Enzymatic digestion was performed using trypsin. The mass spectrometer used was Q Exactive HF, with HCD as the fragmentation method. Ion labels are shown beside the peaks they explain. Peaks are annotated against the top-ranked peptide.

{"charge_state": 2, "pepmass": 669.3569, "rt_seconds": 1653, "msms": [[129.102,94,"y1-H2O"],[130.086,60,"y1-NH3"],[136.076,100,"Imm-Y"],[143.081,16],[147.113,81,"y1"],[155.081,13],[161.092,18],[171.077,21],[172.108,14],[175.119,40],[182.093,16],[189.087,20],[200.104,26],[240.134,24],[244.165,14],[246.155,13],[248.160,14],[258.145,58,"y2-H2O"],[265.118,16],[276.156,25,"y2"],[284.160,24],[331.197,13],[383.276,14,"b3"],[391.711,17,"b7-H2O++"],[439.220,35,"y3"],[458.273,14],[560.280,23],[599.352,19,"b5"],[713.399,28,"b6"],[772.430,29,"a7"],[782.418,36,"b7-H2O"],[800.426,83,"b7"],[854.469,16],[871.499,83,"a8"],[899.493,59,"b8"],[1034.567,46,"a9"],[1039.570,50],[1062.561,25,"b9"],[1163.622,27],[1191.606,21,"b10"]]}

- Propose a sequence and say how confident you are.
  RLISENSVYEK
Probability: 99%
Other contenders: none

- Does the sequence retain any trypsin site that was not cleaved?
  1, C-terminal to R1.

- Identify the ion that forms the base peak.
  Assignment for m/z 136.076: Imm-Y, i.e. the immonium ion of tyrosine.